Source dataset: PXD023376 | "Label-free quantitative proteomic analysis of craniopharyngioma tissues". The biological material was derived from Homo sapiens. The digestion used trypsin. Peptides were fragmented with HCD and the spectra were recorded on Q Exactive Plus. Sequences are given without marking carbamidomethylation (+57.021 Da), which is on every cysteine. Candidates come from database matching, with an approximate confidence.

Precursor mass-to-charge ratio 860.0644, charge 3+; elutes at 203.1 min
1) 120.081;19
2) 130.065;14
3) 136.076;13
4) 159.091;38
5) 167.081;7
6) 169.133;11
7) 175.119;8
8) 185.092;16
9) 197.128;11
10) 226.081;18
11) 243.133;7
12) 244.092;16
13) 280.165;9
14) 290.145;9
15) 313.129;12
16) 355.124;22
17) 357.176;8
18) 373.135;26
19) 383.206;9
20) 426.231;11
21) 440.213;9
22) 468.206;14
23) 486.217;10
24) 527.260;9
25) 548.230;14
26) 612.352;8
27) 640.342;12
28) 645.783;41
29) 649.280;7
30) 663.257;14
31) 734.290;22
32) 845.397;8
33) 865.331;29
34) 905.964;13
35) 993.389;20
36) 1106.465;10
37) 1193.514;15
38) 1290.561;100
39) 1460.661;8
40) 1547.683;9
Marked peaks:
- 175.12: y1
- 290.15: y2
- 548.23: y4
- 663.26: y5
- 734.29: y6
- 865.33: y7
- 993.39: y8
- 1106.47: y9
- 1193.51: y10
- 1290.56: y11
- 645.78: y11++
- 1460.66: y13
- 1547.68: y14
- 244.09: b2
- 373.14: b3
- 486.22: b4
- 649.28: b5
- 845.40: b7
- 226.08: b2-H2O
- 355.12: b3-H2O
- 468.21: b4-H2O
- 167.08: int(PS-H2O)
- 169.13: int(PV-CO)
- 185.09: int(PS)
- 197.13: int(PV)
- 243.13: int(EI)
- 357.18: int(NEI)
- 383.21: int(PVW)
- 426.23: int(PSLQ)
- 527.26: int(PVWSG)
- 640.34: int(PVWSGL)
- 136.08: imm. Y
- 159.09: imm. W
Sequences that fit:
- ENEIYPVWSGLPSLQMADEES(fo)R (90%)
Elemental formula: C112H168N28O40S
Calculated monoisotopic mass: 2577.1693 Da
Error: +0.8 ppm
Intensity explained: 87%
Protein: Prolactin (PRL, P01236)
Precursor neutral mass: 2577.171 Da
Residues whose order the peaks leave open: E1-N2, P6-V7, G10-L11